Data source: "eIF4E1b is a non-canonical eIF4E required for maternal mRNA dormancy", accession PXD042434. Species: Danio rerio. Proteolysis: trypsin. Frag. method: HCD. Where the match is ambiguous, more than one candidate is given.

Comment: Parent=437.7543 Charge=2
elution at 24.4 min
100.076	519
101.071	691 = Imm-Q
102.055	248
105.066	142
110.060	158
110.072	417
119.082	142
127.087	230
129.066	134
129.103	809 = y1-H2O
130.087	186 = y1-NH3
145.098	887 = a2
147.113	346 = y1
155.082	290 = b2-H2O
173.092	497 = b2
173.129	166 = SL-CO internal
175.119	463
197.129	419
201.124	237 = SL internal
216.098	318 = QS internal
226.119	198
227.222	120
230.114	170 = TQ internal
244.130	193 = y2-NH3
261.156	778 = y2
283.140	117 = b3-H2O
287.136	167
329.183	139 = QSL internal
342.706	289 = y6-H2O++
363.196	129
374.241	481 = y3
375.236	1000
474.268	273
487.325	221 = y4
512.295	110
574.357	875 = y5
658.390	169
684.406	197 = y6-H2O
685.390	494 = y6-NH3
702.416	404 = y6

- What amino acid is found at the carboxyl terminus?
  Lysine (K)

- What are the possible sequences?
  ATQSLLNK [0.99]

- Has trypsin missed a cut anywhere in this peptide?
  Zero.